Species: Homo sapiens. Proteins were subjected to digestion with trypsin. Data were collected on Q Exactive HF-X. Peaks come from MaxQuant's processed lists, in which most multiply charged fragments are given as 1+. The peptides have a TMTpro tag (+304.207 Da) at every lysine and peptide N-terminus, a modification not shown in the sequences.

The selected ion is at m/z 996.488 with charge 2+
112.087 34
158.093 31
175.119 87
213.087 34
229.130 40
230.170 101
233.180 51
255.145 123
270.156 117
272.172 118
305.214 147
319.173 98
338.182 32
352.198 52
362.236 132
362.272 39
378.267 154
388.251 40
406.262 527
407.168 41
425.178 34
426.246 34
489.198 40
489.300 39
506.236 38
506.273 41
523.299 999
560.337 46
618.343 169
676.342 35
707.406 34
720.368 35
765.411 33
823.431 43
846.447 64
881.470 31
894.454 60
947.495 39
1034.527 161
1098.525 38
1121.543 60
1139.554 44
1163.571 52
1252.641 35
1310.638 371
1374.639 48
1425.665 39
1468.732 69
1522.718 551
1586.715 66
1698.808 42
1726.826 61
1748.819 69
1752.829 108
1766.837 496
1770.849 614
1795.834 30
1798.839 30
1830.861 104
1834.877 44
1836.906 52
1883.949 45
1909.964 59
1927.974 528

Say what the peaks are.
175.12 y1 +R, 272.17 y2 +P, 1098.53 y10, 1374.64 y12 +FE, 1586.72 y14 +PD, 406.26 b1 +T, 618.34 b3 +PD, 765.41 b4 +F, 894.45 b5 +E, 1139.55 b8 +STG, 1252.64 b9 +L, 158.09 y1-NH3, 255.15 y2-NH3, 426.25 y4-CH4SO, 676.34 y6-CH4SO, 846.45 y8-CH4SO, 947.50 y9-CH4SO, 1034.53 y10-CH4SO, 1163.57 y11-CH4SO, 1310.64 y12-CH4SO, 1425.67 y13-CH4SO, 1522.72 y14-CH4SO, 1121.54 b8-H2O, 378.27 a1, 489.20 internal PDFE, 112.09 imm(R-NH3), 305.21 cleaved tag

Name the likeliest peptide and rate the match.
TPDFESTGLYSAM[Oxidation]PR (near certain)

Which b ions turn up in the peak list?
b1, b3, b4, b5, b8 and b9.

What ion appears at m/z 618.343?
m/z 618.343 corresponds to b3, i.e. the first 3 residues (TPD), charge 1+.

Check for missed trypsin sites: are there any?
Zero.